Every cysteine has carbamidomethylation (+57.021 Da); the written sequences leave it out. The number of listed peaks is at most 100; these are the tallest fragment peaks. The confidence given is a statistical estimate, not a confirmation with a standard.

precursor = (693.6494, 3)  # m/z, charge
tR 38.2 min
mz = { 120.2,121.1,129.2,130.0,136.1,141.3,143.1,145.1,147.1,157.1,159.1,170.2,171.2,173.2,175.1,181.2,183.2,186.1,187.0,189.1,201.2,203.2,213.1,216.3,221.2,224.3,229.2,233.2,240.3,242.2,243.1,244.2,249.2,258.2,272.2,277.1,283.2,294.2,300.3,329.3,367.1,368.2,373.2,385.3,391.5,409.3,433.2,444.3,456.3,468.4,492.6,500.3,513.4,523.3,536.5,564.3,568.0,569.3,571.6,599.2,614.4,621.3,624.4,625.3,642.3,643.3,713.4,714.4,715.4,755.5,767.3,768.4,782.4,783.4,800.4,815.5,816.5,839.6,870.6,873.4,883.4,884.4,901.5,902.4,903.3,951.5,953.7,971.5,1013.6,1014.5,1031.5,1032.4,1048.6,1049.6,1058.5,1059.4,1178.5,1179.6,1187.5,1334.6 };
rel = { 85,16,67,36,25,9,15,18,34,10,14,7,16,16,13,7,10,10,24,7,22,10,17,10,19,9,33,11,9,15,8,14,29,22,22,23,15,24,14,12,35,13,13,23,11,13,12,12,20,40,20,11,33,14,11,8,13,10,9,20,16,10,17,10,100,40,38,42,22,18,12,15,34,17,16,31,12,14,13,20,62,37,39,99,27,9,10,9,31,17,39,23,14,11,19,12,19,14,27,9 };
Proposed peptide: not identified

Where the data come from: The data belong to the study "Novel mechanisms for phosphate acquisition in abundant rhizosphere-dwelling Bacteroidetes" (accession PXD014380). Source species: Flavobacterium sp. 316. Cultures in Minimal A medium (glucose) with 1.4 mM or 50 µM KH2PO4, harvested mid-exponential (~18 h); tryptic peptides, nanoLC reversed phase C18 (PepMap), Orbitrap Fusion, HCD with ion trap MS2, label-free quantification (MaxQuant). Recorded for this sample: strain: DSM2064 (UW101); treatment: phosphate replete; dose: 1.4 mM KH2PO4; medium: Minimal A medium with glucose. Protease: trypsin. The instrument was Orbitrap Fusion ETD. The fragment scans are low resolution (about ±0.5 m/z).